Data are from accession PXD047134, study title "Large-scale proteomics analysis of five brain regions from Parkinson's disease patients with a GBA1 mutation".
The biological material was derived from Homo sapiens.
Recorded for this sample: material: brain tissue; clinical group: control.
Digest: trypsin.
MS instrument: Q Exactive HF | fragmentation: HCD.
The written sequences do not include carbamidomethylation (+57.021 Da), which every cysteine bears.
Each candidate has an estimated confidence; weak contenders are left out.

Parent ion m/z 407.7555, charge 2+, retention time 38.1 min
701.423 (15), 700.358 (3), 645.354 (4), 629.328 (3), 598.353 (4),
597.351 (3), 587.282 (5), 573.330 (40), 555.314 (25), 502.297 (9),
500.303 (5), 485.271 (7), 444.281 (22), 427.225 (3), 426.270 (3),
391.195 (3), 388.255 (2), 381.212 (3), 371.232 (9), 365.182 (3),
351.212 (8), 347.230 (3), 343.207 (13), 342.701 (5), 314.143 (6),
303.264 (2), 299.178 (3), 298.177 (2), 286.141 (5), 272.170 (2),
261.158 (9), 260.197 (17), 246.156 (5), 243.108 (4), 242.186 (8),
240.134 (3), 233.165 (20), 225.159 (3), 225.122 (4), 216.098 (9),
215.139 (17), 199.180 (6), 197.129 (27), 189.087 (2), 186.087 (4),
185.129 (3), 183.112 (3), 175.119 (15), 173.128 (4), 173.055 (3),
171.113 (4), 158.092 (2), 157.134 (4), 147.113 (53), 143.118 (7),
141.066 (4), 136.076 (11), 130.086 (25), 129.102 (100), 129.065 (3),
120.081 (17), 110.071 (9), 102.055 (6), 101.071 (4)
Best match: LKEPSLK (low, 50%); LKEPSIK (low, 50%)
Assigned peaks (top candidate): y1 +K (147.113), y2 +L (260.197), y3 +S (347.230), y4 +P (444.281), y5 +E (573.330), y6 +K (701.423), y6 2+ (351.212), b2 +LK (242.186), b3 +E (371.232), b5 +PS (555.314), y1-H2O (129.102), y1-NH3 (130.086), y4-H2O (426.270), y6-NH3 2+ (342.701), b2-NH3 (225.159), int. PSL (298.177), imm(E) (102.055)